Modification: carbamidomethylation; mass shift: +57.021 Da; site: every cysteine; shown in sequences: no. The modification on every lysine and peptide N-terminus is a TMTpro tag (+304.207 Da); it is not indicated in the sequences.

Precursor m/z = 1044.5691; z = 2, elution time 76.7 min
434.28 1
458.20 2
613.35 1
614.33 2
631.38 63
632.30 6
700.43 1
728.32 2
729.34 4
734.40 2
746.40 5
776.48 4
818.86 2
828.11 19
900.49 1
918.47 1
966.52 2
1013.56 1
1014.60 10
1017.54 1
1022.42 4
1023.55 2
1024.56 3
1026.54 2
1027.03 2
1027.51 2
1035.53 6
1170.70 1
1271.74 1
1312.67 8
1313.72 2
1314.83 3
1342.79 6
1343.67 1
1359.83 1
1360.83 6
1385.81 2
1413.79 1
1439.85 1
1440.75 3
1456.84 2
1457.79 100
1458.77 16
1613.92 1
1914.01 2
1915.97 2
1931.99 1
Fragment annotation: b1 434.28, y6-H2O 613.35, y6 631.38, y6 iso1 632.30, y7-NH3 729.34, y7 746.40, b3 776.48, y15++ 828.11, y9-H2O 900.49, precursor-H2O++ 1035.53, b7 1170.70, b8 1271.74, y13 1312.67, y13 iso1 1313.72, a9 1314.83, b9 1342.79, b9 iso1 1343.67, b10-H2O 1439.85, b10-NH3 1440.75, b10 1457.79, b10 iso1 1458.77, b12 1613.92, b15 1914.01
Top hit: EWRPVVVTADGVWGGR
Probability: 99%
Mods: only the fixed ones | Elemental formula: C89[13C]7H147N25[15N]2O25 | Calculated mass: 2087.1237 Da | Mass error: -0.0 ppm | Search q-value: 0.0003 | Protein's organism: Streptomyces formicae

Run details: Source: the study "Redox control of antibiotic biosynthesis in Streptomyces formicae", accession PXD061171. Derived from Streptomyces formicae. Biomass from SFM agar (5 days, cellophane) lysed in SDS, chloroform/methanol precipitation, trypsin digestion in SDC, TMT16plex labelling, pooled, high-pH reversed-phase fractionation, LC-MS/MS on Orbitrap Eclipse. Sample conditions: material: whole-cell biomass; medium: SFM agar; time: 5 days growth. Cleavage enzyme: trypsin. Tandem mass spectra were obtained on Orbitrap Eclipse by means of CID fragmentation. The fragment scans are low resolution (about ±0.5 m/z).